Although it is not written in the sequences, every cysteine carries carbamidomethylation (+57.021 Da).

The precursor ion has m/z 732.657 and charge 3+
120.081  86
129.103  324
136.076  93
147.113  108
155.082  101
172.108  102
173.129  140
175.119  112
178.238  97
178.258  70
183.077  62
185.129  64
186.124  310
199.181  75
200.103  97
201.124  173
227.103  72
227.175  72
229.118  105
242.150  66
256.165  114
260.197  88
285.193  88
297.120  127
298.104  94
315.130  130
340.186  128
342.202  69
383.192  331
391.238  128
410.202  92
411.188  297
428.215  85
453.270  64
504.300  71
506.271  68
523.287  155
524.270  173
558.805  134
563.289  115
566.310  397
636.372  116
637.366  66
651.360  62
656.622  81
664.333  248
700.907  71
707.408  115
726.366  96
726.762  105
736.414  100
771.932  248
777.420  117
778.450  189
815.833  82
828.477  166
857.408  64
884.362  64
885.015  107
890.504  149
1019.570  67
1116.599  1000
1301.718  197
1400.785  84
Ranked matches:
* IDTVTETQGSSPFNDPFFR, carrying a calcium ion in place of two protons (+37.947 Da) at an undetermined site: low
Assignments:
mz,ion
120.081,imm(F)
175.119,y1
201.124,a2
229.118,b2
566.310,y4
656.622,y17^3
884.362,y15^2

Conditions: The origin of the sample is Moorella thermoacetica ATCC 39073. The sample: strain: ATCC 39073. The protein sample was treated with trypsin for digestion. Run on Orbitrap Fusion Lumos, fragmented with HCD.